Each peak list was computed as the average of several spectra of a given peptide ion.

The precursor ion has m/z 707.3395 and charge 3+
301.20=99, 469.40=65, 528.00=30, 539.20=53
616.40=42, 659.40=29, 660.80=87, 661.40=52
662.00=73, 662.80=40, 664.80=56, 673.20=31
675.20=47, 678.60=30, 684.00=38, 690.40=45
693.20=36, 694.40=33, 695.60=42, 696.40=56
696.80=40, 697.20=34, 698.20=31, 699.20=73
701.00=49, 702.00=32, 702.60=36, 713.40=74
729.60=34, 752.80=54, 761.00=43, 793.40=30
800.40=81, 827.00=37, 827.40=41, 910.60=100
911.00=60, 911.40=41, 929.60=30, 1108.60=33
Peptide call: NEDIQLSPFM[+15.9949]AEIM[+15.9949]PAPGK 99%
Modifications: oxidation on M10 and oxidation on M14 | Calculated mass: 2118.9966 Da | Bond coverage: 9 of 18
Fragment assignments: y3 (301.20), y5 (469.40), y10(2+) (539.20), y6 (616.40), y12(2+) (660.80), b12(2+) (696.40), b6 (713.40), b13(2+) (752.80), y14(2+) (761.00), b7 (800.40), b16(2+) (910.60), y9 (929.60)

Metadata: Organism of origin: Danio rerio. Fragmentation | CID. Expect fragment mass errors of up to 0.5 m/z.